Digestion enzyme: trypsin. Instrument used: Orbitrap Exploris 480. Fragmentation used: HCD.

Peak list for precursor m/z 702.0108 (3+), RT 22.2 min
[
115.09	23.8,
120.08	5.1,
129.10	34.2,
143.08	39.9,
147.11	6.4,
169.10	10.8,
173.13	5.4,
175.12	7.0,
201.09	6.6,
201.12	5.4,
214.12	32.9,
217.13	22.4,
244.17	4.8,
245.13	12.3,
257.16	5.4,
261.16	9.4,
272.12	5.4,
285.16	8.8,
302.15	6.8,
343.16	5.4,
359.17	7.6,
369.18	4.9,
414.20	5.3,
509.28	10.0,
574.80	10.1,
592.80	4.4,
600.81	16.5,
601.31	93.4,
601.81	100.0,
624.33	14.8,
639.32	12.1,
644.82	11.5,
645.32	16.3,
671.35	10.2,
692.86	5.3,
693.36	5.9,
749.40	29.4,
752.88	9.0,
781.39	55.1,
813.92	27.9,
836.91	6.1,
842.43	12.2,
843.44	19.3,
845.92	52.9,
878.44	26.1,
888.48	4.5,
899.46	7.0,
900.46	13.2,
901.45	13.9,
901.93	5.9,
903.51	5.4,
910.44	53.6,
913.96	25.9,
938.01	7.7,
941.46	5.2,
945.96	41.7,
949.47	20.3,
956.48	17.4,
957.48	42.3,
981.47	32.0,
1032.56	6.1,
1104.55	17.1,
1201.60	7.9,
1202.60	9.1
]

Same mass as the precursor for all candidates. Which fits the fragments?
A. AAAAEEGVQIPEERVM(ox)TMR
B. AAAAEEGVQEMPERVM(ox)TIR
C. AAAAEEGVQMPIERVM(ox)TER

Option: B; peptide: AAAAEEGVQEMPERVM(ox)TIR. Matching the b and y ions to the spectrum gives 12 for A, 14 for B and 12 for C.

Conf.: 90%
Other possibilities: AAAAEEGVQEM(ox)PERVMTIR, 10%
Ion assignments for the leading candidate: y1 +R at 175.12, y8++ at 509.28, y9++ +M at 574.80, y10++ +E at 639.32, y12++ +VQ at 752.88, y13++ +G at 781.39, y14++ +E at 845.92, y15++ +E at 910.44, y16++ +A at 945.96, y17++ +A at 981.47, b2 +AA at 143.08, b3 +A at 214.12, b4 +A at 285.16, b5 +E at 414.20, y13-CH4SO++ at 749.40, y14-CH4SO++ at 813.92, y14-H2O++ at 836.91, y15-CH4SO++ at 878.44, y16-CH4SO++ at 913.96, y17-CH4SO++ at 949.47, a2 at 115.09, a4 at 257.16, int. AAE at 272.12, int. AAAE at 343.16